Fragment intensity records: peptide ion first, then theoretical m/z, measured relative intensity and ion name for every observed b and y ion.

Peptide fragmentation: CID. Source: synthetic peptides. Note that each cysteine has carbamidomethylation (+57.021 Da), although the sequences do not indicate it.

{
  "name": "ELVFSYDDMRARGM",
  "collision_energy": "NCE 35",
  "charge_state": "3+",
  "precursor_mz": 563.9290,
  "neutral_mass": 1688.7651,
  "masses": [182.094, 207.080, 243.134, 342.202, 361.183, 363.181, 418.697, 434.218, 476.210, 489.271, 557.742, 576.303, 590.319, 601.258, 628.784, 664.303, 674.792, 721.360, 724.326, 739.366, 742.354, 770.864, 836.387, 854.393, 951.414, 969.420],
  "heights": [1, 1, 3, 2, 11, 1, 4, 1, 9, 2, 8, 1, 1, 100, 1, 1, 61, 1, 14, 1, 1, 1, 1, 1, 1, 1],
  "ann": ["y3++", "y2", "b2", "b3", "y6++", "y3", "y7++", "y4", "y8++", "b4", "y9++", "b5", "y5", "y10++", "b10++", "b11++", "y11++", "y6", "y12++", "b6", "b12++", "b13++", "y7", "b7", "y8", "b8"]
}

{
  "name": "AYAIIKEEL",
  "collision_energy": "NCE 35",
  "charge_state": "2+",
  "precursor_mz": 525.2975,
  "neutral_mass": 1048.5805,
  "masses": [235.108, 261.145, 306.145, 316.187, 390.187, 395.229, 408.247, 419.229, 459.750, 489.779, 518.282, 532.313, 631.366, 660.408, 744.450, 789.451, 815.487, 918.493, 978.551],
  "heights": [39, 4, 45, 1, 4, 3, 4, 54, 39, 6, 27, 7, 100, 3, 44, 12, 83, 36, 1],
  "ann": ["b2", "y2", "b3", "y5++", "y3", "b7++", "y7++", "b4", "b8++", "y8++", "y4", "b5", "y5", "b6", "y6", "b7", "y7", "b8", "y8"]
}

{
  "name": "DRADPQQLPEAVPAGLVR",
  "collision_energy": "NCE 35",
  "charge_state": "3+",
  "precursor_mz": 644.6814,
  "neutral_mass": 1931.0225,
  "masses": [258.169, 272.135, 274.187, 278.130, 306.695, 342.159, 343.172, 356.229, 387.271, 391.748, 406.188, 444.293, 456.269, 458.199, 462.730, 504.795, 511.257, 515.330, 555.252, 561.338, 575.778, 611.297, 612.383, 625.367, 660.831, 683.311, 711.451, 737.922, 744.876, 773.386, 782.488, 795.436, 811.369, 879.463, 911.531, 924.453, 1008.584, 1021.506, 1121.668, 1221.586, 1320.654, 1488.744],
  "heights": [1, 1, 1, 1, 9, 2, 4, 1, 2, 3, 16, 4, 2, 5, 100, 55, 5, 3, 1, 10, 7, 21, 96, 2, 50, 3, 15, 3, 5, 1, 8, 2, 16, 4, 5, 47, 61, 1, 2, 1, 2, 1],
  "ann": ["y5++", "b2", "y2", "b5++", "y6++", "b6++", "b3", "y7++", "y3", "y8++", "b7++", "y4", "y9++", "b4", "b8++", "y10++", "b9++", "y5", "b5", "y11++", "b10++", "b11++", "y6", "y12++", "b12++", "b6", "y7", "y14++", "b14++", "b15++", "y8", "y15++", "b7", "b17++", "y9", "b8", "y10", "b9", "y11", "b11", "b12", "b14"]
}

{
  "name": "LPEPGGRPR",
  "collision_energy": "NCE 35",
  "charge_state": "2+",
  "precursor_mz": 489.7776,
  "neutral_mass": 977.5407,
  "masses": [175.119, 211.144, 243.151, 271.662, 272.172, 320.188, 340.187, 354.195, 384.709, 402.722, 428.273, 433.236, 437.239, 485.294, 494.261, 542.316, 551.282, 639.369, 707.383, 768.411, 804.436, 865.464],
  "heights": [3, 5, 1, 2, 8, 100, 11, 1, 13, 3, 2, 37, 5, 1, 1, 4, 1, 35, 5, 7, 3, 1],
  "ann": ["y1", "b2", "y4++", "y5++", "y2", "y6++", "b3", "b7++", "y7++", "b8++", "y3", "y8++", "b4", "y4", "b5", "y5", "b6", "y6", "b7", "y7", "b8", "y8"]
}

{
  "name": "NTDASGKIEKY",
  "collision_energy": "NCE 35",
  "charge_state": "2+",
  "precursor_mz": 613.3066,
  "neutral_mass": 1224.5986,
  "masses": [182.081, 216.098, 310.176, 331.125, 369.213, 394.201, 402.162, 412.729, 439.219, 448.248, 458.722, 489.194, 505.761, 522.770, 546.215, 552.303, 556.285, 674.310, 680.398, 737.419, 787.394, 824.451, 895.488, 916.437, 1010.515, 1044.532, 1111.563],
  "heights": [5, 45, 42, 23, 1, 1, 21, 3, 26, 17, 2, 14, 68, 36, 5, 36, 89, 14, 8, 49, 42, 78, 68, 100, 82, 13, 2],
  "ann": ["y1", "b2", "y2", "b3", "y6++", "b8++", "b4", "y7++", "y3", "y8++", "b9++", "b5", "y9++", "b10++", "b6", "y4", "y10++", "b7", "y5", "y6", "b8", "y7", "y8", "b9", "y9", "b10", "y10"]
}

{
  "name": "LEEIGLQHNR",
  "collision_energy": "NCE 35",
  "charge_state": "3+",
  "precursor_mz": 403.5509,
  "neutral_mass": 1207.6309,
  "masses": [175.119, 213.614, 243.134, 277.643, 289.162, 334.185, 362.696, 372.177, 419.238, 426.221, 460.745, 483.759, 485.261, 542.282, 548.281, 554.279, 655.366, 667.363, 724.385, 837.469],
  "heights": [1, 1, 25, 1, 1, 1, 12, 4, 12, 3, 1, 100, 11, 1, 18, 2, 1, 1, 1, 1],
  "ann": ["y1", "y3++", "b2", "y4++", "y2", "y5++", "y6++", "b3", "y7++", "y3", "b8++", "y8++", "b4", "b5", "y9++", "y4", "b6", "y5", "y6", "y7"]
}

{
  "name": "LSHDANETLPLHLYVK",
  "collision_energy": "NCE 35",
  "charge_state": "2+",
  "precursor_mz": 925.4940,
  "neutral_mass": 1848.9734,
  "masses": [338.182, 409.245, 453.209, 491.235, 522.329, 524.246, 542.332, 596.304, 638.289, 659.388, 664.833, 699.393, 721.375, 756.906, 767.332, 772.472, 802.907, 825.436, 852.441, 868.380, 868.952, 869.524, 981.464, 982.608, 1078.516, 1083.656, 1191.600, 1212.699, 1326.742, 1328.659, 1397.779, 1441.743, 1512.806, 1604.807, 1649.865],
  "heights": [2, 9, 8, 1, 8, 6, 1, 1, 7, 10, 4, 1, 13, 7, 17, 3, 26, 72, 58, 22, 22, 100, 45, 38, 2, 30, 8, 11, 20, 11, 21, 14, 13, 4, 1],
  "ann": ["b3", "y3", "b4", "b9++", "y4", "b5", "y9++", "b11++", "b6", "y5", "b12++", "y12++", "b13++", "y13++", "b7", "y6", "b14++", "y14++", "b15++", "b8", "y15++", "y7", "b9", "y8", "b10", "y9", "b11", "y10", "y11", "b12", "y12", "b13", "y13", "b14", "y14"]
}

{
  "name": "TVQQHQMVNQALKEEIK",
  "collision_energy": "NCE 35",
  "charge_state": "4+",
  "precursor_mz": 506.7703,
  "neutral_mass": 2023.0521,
  "masses": [147.113, 195.123, 201.123, 216.131, 260.197, 277.504, 320.190, 323.692, 329.182, 358.205, 361.683, 380.234, 389.239, 391.228, 415.753, 427.203, 434.908, 457.241, 476.737, 477.594, 479.782, 518.282, 523.280, 533.759, 536.803, 545.947, 565.966, 586.338, 588.961, 594.299, 608.653, 626.656, 633.306, 641.675, 646.377, 651.858, 689.848, 715.887, 722.358, 753.896, 759.461, 784.417, 818.417, 830.498, 848.446, 853.398, 882.939, 912.475, 939.481, 952.467, 958.557, 1072.600, 1171.668, 1194.568, 1265.606],
  "heights": [1, 1, 8, 1, 5, 1, 1, 1, 1, 1, 1, 1, 1, 1, 1, 1, 1, 5, 1, 1, 2, 1, 4, 1, 1, 1, 5, 7, 6, 2, 100, 1, 1, 9, 1, 4, 1, 2, 1, 1, 1, 3, 1, 1, 1, 1, 1, 1, 1, 1, 1, 1, 1, 1, 1],
  "ann": ["y1", "y3++", "b2", "y5+++", "y2", "y7+++", "y8+++", "y5++", "b3", "y9+++", "b6++", "y6++", "y3", "y10+++", "y7++", "b7++", "y11+++", "b4", "b8++", "y12+++", "y8++", "y4", "y13+++", "b9++", "y9++", "b14+++", "y14+++", "y10++", "b15+++", "b5", "y15+++", "b16+++", "b11++", "y16+++", "y5", "y11++", "b12++", "y12++", "b6", "b13++", "y6", "y13++", "b14++", "y7", "y14++", "b7", "b15++", "y15++", "b16++", "b8", "y8", "y9", "y10", "b10", "b11"]
}

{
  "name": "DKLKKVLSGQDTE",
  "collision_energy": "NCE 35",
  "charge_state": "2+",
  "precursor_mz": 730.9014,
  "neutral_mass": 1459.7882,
  "masses": [244.129, 249.108, 357.213, 364.135, 413.281, 456.797, 485.308, 492.194, 549.215, 549.338, 552.798, 606.851, 609.340, 613.403, 636.247, 657.375, 673.388, 712.472, 749.331, 825.556, 848.400, 912.588, 969.609, 976.495, 1097.668, 1104.589, 1212.695, 1217.674, 1313.742],
  "heights": [9, 5, 15, 4, 1, 3, 16, 6, 40, 40, 1, 92, 29, 17, 33, 71, 100, 61, 21, 68, 16, 28, 13, 45, 12, 28, 11, 18, 1],
  "ann": ["b2", "y2", "b3", "y3", "b7++", "b8++", "b4", "y4", "y5", "b10++", "y10++", "b11++", "y11++", "b5", "y6", "b12++", "y12++", "b6", "y7", "b7", "y8", "b8", "b9", "y9", "b10", "y10", "b11", "y11", "b12"]
}

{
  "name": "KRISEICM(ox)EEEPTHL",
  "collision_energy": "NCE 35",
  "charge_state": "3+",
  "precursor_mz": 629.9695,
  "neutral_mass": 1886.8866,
  "masses": [234.134, 243.163, 269.161, 285.203, 364.227, 370.208, 398.287, 444.242, 467.261, 485.319, 501.216, 517.760, 581.231, 582.281, 596.304, 614.362, 637.773, 646.802, 702.294, 711.324, 725.346, 727.446, 745.811, 759.850, 802.353, 810.374, 854.389, 878.903, 880.403, 887.477, 1001.424, 1034.512, 1161.455, 1163.555, 1274.539, 1292.597, 1403.582, 1421.640],
  "heights": [2, 1, 21, 5, 9, 7, 3, 16, 68, 20, 17, 18, 61, 46, 30, 34, 10, 44, 16, 100, 39, 53, 3, 5, 22, 75, 43, 29, 17, 9, 25, 3, 6, 3, 1, 1, 1, 1],
  "ann": ["y4++", "b4++", "y2", "b2", "b6++", "y3", "b3", "b7++", "y4", "b4", "y8++", "b8++", "y9++", "b9++", "y5", "b5", "y10++", "b10++", "y11++", "b11++", "y6", "b6", "y12++", "b12++", "y13++", "b13++", "y7", "b14++", "y14++", "b7", "y8", "b8", "y9", "b9", "y10", "b10", "y11", "b11"]
}

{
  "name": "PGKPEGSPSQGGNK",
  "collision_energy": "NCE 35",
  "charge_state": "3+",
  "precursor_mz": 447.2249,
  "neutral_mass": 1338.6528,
  "masses": [142.092, 147.113, 155.081, 188.103, 252.132, 255.140, 261.156, 283.176, 295.648, 318.177, 327.166, 344.175, 375.199, 380.229, 387.691, 416.201, 419.209, 483.238, 503.257, 509.272, 511.749, 529.249, 540.259, 566.293, 590.289, 593.297, 597.281, 621.807, 653.325, 687.342, 750.378, 774.374, 831.396, 837.410, 960.438, 965.469, 1022.490, 1057.491, 1079.512],
  "heights": [1, 1, 1, 1, 1, 1, 1, 10, 6, 22, 15, 100, 28, 1, 5, 1, 8, 6, 13, 4, 2, 7, 1, 6, 20, 4, 10, 29, 31, 37, 1, 2, 2, 1, 1, 1, 1, 1, 1],
  "ann": ["b3++", "y1", "b2", "y4++", "y5++", "b5++", "y2", "b3", "y6++", "y3", "b7++", "y7++", "y4", "b4", "y8++", "y9++", "b9++", "b10++", "y5", "b5", "b11++", "y11++", "b12++", "b6", "y6", "y12++", "b13++", "y13++", "b7", "y7", "b8", "y8", "y9", "b9", "y10", "b10", "b11", "y11", "b12"]
}

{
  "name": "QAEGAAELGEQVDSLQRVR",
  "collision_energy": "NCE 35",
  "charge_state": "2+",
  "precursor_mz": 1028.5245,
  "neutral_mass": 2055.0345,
  "masses": [329.146, 430.288, 457.204, 528.241, 550.812, 558.347, 615.333, 643.844, 657.284, 671.431, 700.386, 758.463, 764.908, 770.368, 827.389, 835.945, 864.455, 873.490, 928.977, 941.469, 956.432, 964.495, 972.559, 1084.491, 1100.617, 1183.559, 1229.660, 1286.681, 1298.586, 1385.618, 1399.765, 1498.702, 1528.808, 1599.845, 1782.862, 1881.930],
  "heights": [1, 1, 1, 1, 4, 1, 1, 1, 3, 1, 19, 100, 3, 3, 1, 3, 52, 2, 5, 2, 2, 8, 1, 2, 7, 2, 1, 1, 19, 1, 4, 1, 1, 1, 1, 4],
  "ann": ["b3", "y3", "b5", "b6", "y9++", "y4", "y10++", "y11++", "b7", "y5", "y12++", "y6", "y13++", "b8", "b9", "y15++", "y16++", "y7", "y17++", "b18++", "b10", "y18++", "y8", "b11", "y9", "b12", "y10", "y11", "b13", "b14", "y12", "b15", "y13", "y14", "b17", "b18"]
}